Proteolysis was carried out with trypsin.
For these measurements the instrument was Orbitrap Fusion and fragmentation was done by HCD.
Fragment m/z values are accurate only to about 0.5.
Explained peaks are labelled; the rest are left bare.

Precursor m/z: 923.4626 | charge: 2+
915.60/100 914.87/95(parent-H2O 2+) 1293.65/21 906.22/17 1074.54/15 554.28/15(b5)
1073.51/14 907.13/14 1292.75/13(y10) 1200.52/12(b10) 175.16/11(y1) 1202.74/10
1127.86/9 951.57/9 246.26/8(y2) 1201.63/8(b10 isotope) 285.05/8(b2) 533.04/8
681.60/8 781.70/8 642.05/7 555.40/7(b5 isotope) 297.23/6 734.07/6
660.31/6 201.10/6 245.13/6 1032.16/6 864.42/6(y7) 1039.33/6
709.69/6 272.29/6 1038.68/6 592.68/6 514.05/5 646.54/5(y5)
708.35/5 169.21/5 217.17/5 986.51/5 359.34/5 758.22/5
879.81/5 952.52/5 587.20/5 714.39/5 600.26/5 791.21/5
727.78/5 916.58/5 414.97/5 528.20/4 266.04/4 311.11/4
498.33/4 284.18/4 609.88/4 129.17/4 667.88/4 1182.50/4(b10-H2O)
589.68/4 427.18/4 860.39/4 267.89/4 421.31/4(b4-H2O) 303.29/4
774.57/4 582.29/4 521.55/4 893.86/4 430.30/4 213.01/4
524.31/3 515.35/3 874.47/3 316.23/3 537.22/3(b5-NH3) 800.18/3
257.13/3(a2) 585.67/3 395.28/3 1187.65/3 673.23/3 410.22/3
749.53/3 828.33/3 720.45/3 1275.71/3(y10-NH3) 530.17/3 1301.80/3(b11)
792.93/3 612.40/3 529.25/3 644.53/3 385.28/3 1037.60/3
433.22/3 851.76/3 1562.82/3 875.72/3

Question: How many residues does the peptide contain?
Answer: 15 residues long.

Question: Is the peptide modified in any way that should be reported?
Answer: Modifications to report: none.

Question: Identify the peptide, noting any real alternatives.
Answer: QRPGDNKWSMTIWAR
Probability: 99%